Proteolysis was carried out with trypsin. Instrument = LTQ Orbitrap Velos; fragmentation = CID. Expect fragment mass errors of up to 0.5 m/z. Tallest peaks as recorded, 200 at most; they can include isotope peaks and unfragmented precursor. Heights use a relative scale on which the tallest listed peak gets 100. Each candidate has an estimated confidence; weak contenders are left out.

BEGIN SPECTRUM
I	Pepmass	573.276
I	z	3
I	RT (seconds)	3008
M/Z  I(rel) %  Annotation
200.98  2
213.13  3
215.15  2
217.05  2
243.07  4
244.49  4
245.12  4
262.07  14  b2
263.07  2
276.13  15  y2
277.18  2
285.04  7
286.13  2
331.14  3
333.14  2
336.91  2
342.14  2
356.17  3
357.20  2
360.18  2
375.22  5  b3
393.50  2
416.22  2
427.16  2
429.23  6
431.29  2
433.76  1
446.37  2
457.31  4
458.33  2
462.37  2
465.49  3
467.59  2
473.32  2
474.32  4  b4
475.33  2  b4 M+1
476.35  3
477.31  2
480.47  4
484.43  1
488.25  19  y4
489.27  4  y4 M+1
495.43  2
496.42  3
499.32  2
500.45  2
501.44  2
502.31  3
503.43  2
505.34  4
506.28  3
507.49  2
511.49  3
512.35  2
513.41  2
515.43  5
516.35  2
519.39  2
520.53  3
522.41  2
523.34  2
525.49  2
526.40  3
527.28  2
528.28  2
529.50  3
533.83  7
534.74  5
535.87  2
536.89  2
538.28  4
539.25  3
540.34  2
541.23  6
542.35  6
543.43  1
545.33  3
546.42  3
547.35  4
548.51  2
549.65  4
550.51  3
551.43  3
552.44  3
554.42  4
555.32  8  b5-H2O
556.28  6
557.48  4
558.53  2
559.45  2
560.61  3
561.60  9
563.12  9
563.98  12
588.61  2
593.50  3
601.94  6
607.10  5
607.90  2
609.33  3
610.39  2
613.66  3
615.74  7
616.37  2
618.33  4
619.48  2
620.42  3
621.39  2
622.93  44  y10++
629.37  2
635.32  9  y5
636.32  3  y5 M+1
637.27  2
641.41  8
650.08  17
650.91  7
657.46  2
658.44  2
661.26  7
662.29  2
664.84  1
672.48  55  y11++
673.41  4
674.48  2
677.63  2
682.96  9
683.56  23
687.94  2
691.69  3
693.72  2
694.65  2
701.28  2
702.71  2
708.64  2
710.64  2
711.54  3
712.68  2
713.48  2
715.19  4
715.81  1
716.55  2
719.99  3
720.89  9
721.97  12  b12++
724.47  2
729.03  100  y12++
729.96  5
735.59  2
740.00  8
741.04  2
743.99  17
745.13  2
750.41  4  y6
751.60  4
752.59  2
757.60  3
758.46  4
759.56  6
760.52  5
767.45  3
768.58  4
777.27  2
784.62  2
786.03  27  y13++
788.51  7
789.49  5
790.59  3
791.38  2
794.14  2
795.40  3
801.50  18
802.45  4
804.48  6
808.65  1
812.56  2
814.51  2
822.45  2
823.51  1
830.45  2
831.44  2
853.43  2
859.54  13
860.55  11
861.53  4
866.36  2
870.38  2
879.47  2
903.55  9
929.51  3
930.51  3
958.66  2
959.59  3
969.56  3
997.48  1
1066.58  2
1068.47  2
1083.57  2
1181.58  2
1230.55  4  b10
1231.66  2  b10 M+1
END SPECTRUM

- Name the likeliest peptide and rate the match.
  FNLVVHEEDFPDTR, almost certain, 99%